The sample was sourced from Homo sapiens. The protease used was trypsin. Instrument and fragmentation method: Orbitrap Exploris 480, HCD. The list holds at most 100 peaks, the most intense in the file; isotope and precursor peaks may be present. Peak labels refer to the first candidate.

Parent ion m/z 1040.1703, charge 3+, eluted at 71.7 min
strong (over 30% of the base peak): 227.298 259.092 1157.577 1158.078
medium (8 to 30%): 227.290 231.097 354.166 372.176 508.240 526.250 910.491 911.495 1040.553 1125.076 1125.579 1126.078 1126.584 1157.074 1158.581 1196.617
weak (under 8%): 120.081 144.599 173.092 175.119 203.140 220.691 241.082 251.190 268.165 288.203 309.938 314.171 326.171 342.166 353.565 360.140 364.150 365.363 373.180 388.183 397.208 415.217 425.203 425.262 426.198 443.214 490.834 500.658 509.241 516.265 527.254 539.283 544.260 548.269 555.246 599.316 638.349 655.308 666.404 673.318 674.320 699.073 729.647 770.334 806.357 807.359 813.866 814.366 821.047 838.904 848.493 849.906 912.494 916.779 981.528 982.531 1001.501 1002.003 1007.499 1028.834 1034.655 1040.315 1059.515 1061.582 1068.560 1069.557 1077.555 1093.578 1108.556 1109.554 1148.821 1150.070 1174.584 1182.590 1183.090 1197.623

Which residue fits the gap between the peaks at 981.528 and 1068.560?
Delta = 87.032; match: serine (S) (residue mass 87.032).

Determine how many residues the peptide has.
Number of residues: 28.

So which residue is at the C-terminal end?
Arginine, symbol R.

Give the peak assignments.
175.119 [y1] | 288.203 [y2] | 425.262 [y3] | 666.404 [y5] | 910.491 [y7] | 981.528 [y8] | 1068.560 [y9] | 1125.579 [y10] | 1196.617 [y11] | 1001.501 [y18++] | 1108.556 [y20++] | 1157.074 [y21++] | 259.092 [b2] | 372.176 [b3] | 443.214 [b4] | 544.260 [b5] | 806.357 [b7] | 1061.582 [y10-CH4SO] | 1125.076 [y21-CH4SO++] | 241.082 [b2-H2O] | 354.166 [b3-H2O] | 425.203 [b4-H2O] | 526.250 [b5-H2O] | 673.318 [b6-H2O] | 231.097 [a2] | 415.217 [a4] | 516.265 [a5] | 173.092 [int AT] | 314.171 [int ELA] | 364.150 [int TFD] | 426.198 [int PVDN] | 539.283 [int PVDNI] | 638.349 [int PVDNIV] | 120.081 [imm(F)] | 373.180 [b3 iso1] | 527.254 [b5-H2O iso1] | 674.320 [b6-H2O iso1] | 807.359 [b7 iso1] | 911.495 [y7 iso1] | 912.494 [y7 iso2] | 982.531 [y8 iso1] | 1002.003 [y18++ iso1] | 1069.557 [y9 iso1] | 1126.584 [y10 iso1] | 1157.577 [y21++ iso1] | 1158.078 [y21++ iso2] | 1158.581 [y21++ iso3] | 1197.623 [y11 iso1]

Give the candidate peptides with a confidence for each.
EELATFDPVDNIVFNM(ox)AAGSAPM(ox)QLHLR
Probability correct: 99%